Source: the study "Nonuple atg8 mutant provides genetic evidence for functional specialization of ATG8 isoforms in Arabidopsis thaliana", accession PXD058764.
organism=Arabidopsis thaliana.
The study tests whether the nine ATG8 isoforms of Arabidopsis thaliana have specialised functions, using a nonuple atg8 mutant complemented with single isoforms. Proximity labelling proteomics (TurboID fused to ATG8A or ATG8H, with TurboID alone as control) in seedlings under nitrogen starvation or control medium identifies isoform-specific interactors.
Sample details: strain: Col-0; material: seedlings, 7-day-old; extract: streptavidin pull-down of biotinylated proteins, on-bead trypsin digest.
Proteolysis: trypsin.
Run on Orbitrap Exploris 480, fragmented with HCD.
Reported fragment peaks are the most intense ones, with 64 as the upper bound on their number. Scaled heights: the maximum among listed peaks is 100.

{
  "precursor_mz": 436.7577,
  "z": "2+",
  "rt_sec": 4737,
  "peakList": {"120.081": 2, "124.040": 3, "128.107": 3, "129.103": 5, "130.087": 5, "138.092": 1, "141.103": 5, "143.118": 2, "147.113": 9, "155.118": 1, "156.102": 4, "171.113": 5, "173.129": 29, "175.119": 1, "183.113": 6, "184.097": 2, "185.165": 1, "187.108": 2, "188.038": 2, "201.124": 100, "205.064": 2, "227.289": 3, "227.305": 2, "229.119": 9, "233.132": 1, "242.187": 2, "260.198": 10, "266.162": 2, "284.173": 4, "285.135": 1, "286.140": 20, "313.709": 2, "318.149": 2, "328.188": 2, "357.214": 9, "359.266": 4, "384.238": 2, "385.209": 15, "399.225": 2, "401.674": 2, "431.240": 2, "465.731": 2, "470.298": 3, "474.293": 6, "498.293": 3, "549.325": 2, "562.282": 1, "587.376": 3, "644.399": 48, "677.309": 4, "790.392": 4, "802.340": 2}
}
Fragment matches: y1 +K 147.113, y2 +I 260.198, y3 +V 359.266, y4 +D 474.293, y5 +L 587.376, y6 +G 644.399, b2 +DL 229.119, b3 +G 286.140, b4 +L 399.225, y1-H2O 129.103, y1-NH3 130.087, y2-H2O 242.187, a2 201.124, internal LG-CO 143.118, internal LG 171.113, internal LDV 328.188, internal GLDV 385.209
Potential peptides:
* DLGLDVIK (0.99)
Mods: none
Chemical formula: C39H69N9O13
Precursor error: -0.7 ppm
Intensity explained: 68%
Neutral mass: 871.501 Da
Stretches of unproven order: D1-L2